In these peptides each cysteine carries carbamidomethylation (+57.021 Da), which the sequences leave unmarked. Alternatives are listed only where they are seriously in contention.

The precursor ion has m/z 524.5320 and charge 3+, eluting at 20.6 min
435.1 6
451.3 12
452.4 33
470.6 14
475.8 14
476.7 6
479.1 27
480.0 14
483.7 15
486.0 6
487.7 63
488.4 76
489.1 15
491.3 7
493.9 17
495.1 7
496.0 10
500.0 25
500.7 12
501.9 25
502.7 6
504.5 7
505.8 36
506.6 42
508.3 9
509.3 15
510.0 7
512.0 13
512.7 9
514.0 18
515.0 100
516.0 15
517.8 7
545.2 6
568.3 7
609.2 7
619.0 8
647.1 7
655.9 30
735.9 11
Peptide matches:
#1 TCGHVFCENCCK 0.90
Monoisotopic mass: 1570.5785 Da | Precursor mass error: -2.8 ppm | Bonds covered: 3 of 11 | Protein match: E3 ubiquitin-protein ligase BRE1 (BRE1, Q07457) | Species: Saccharomyces cerevisiae
Ion assignments: 509.3 = y7(2+); 655.9 = y10(2+); 735.9 = y11(2+)

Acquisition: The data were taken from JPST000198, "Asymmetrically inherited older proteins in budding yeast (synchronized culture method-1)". Species of origin: Saccharomyces cerevisiae. Sample conditions: material: mother cells; treatment: alpha-factor synchronization; time: one cell cycle after G1 release; fraction: fraction 14. Peptides were produced with trypsin as the protease. Acquired on LTQ Orbitrap. Fragment tolerance: 0.5 m/z.